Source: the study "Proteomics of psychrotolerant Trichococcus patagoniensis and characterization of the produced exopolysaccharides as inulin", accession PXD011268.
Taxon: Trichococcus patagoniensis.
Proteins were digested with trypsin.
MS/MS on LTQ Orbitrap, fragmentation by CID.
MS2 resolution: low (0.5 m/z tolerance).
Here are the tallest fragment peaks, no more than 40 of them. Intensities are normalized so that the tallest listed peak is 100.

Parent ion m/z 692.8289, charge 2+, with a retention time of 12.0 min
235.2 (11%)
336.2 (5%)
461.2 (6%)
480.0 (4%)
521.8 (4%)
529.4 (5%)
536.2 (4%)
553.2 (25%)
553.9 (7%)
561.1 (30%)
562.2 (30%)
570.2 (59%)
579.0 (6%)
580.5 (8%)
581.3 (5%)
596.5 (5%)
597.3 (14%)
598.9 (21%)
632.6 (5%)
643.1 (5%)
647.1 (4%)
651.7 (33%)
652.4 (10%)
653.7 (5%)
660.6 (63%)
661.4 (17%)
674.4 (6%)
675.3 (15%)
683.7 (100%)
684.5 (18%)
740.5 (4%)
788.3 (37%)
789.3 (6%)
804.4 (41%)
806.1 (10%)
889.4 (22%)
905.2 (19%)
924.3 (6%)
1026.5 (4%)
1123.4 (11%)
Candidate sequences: {"M[+15.9949]NPHTPMVTGQR": "85%"}
Modified residues: oxidation on M1
Protein match: V-type ATP synthase alpha chain (atpA, A0A2T5IRF4)
Position in protein: 203-214
Protein's organism: Trichococcus patagoniensis
Ions assigned:
461.2: y4
553.2: y10-H2O 2+
562.2: y10 2+
579.0: b5-H2O
597.3: b5
674.4: y6-NH3
683.7: precursor-H2O 2+
788.3: y7
789.3: y7 13C
889.4: y8
924.3: b8
1026.5: y9
1123.4: y10